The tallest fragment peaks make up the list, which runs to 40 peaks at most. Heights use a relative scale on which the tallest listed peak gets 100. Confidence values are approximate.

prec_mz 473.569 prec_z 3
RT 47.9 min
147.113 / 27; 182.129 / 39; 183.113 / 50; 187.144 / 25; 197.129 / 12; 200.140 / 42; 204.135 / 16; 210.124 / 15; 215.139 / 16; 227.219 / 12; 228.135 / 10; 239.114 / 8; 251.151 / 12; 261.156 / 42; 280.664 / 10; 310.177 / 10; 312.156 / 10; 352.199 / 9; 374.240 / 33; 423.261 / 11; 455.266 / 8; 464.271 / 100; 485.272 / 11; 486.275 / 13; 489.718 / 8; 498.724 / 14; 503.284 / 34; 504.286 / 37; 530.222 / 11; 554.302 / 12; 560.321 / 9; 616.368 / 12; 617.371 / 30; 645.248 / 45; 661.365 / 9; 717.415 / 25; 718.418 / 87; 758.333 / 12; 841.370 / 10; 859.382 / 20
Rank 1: DEREDITHLYK, 99%
Modifications: none
Theoretical neutral mass: 1417.6838 Da
Matched intensity: 22%
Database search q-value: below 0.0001
Organism: Danio rerio
Interpreted peaks: 645.248: b5; 147.113: y1; 859.382: b7; 498.724: b8++; 758.333: b6; 530.222: b4; 423.261: y3; 841.370: b7-H2O; 280.664: y4++; 310.177: y2; 352.199: int. ITH; 560.321: y4; 661.365: y5; 489.718: b8-H2O++
Likely co-fragmented peptide: QVTLELGGK (2+), giving 204.135: y2; 228.135: b2; 261.156: y3; 374.240: y4; 503.284: y5; 616.368: y6; 717.415: y7

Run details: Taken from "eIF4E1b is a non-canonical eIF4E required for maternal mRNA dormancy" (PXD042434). The sample analysed here came from Danio rerio. Digested with trypsin. Precursor fragmentation: HCD.